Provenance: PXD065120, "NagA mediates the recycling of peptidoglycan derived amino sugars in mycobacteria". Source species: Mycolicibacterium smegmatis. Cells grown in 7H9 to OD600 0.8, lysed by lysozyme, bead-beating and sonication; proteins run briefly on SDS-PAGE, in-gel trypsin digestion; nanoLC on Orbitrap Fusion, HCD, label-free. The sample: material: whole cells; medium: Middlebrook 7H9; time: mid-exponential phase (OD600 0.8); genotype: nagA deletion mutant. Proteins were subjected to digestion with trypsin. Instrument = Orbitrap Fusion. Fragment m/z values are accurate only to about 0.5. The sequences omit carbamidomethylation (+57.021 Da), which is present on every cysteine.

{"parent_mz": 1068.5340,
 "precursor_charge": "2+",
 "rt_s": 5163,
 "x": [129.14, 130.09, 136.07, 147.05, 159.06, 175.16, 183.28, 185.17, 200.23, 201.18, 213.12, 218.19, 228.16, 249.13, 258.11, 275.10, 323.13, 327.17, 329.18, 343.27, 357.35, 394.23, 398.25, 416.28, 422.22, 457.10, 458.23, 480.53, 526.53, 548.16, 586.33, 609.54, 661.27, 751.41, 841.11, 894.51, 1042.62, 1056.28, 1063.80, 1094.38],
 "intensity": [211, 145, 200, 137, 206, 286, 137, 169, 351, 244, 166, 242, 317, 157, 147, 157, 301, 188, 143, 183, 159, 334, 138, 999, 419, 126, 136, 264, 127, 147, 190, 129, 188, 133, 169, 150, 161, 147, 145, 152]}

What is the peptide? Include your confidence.
- NLVEHWDEAVEEVGLPTAK (prob. 99%)

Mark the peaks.
y1-H2O 129.14
y1 147.05
imm. W 159.06
a2 200.23
y2 218.19
b2 228.16
b3 327.17
y4-H2O 398.25
y4 416.28
y6 586.33
a6 751.41
y15(2+) 841.11
b7 894.51
y10 1042.62
b9 1094.38

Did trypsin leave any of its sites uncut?
It has none.